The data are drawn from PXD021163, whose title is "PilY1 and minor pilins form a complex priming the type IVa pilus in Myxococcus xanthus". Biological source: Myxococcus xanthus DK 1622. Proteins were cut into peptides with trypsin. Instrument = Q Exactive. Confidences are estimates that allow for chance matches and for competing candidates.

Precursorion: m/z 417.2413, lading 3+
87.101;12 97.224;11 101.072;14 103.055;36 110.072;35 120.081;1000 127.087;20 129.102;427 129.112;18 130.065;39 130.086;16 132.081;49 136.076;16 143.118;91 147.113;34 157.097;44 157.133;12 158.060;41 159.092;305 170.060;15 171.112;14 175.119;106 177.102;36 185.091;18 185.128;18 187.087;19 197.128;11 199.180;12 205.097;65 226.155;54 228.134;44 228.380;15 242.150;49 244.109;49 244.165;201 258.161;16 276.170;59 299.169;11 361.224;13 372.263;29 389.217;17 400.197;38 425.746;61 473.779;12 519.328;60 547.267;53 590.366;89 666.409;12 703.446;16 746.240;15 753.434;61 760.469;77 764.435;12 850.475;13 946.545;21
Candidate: FGVWGLAFKPK
Reliability: 0.99
Calculated monoisotopic mass: 1248.7019 Da; Mass error: +0.1 ppm; Backbone bonds with an ion: 9 of 10; Protein match: UDP-glucose 6-dehydrogenase (MXAN_1048, Q1DDG4); Location: 313-323; Taxon: Myxococcus xanthus
Annotation: y1 147.11; y2 244.17; y3 372.26; y4 519.33; y5 590.37; y6 703.45; y7 760.47; y8 946.55; y8++ 473.78; b2 205.10; b5 547.27; y1-H2O 129.10; y1-NH3 130.09; y2-H2O 226.16; b2-H2O 187.09; a2 177.10; a3 276.17; GL-CO internal 143.12; GV internal 157.10; LA-CO internal 157.13; GL internal 171.11; LA internal 185.13; GLA internal 242.15; WG internal 244.11; GLAF internal 389.22; GVWG internal 400.20; F immonium 120.08; W immonium 159.09